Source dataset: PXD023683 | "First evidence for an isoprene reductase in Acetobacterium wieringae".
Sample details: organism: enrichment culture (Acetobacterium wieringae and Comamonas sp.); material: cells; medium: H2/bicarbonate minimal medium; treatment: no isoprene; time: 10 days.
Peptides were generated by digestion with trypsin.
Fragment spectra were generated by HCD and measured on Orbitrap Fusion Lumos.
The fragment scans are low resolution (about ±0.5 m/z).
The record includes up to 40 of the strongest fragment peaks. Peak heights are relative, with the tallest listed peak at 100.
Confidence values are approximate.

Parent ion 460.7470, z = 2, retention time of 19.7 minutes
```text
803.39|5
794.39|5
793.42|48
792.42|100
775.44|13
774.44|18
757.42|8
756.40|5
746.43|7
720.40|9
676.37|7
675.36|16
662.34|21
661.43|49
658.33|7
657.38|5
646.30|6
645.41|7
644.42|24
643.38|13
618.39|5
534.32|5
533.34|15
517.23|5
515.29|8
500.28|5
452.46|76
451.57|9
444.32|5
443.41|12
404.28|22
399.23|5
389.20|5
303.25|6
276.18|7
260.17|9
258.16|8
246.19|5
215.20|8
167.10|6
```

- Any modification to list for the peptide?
  Nope.

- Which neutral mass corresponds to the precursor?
  (m/z − 1.00728) × 2 = 919.479 Da.

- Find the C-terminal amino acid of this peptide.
  Lysine (K).

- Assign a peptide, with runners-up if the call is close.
  KMQETGVK, confident

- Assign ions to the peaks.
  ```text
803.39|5 ?
794.39|5 ?
793.42|48 y7 iso1
792.42|100 y7
775.44|13 ?
774.44|18 b7
757.42|8 b7-NH3
756.40|5 b7-H2O
746.43|7 a7
720.40|9 ?
676.37|7 b6 iso1
675.36|16 b6
662.34|21 y6 iso1
661.43|49 y6
658.33|7 b6-NH3
657.38|5 b6-H2O
646.30|6 ?
645.41|7 y6-NH3 iso1
644.42|24 y6-NH3
643.38|13 y6-H2O
618.39|5 b5
534.32|5 y5 iso1
533.34|15 y5
517.23|5 b4
515.29|8 y5-H2O
500.28|5 b4-NH3
452.46|76 ?
451.57|9 precursor-H2O 2+
444.32|5 ?
443.41|12 ?
404.28|22 y4
399.23|5 ?
389.20|5 ?
303.25|6 y3
276.18|7 ?
260.17|9 b2
258.16|8 y5-H2O 2+
246.19|5 y2
215.20|8 ?
167.10|6 ?
```

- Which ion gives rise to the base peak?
  m/z 792.42 is y7: the last 7 residues (MQETGVK), charge 1+.

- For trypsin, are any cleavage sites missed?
  The peptide has 1, after K1.

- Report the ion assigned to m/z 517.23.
  The peak at m/z 517.23 is b4: the first 4 residues (KMQE), charge 1+.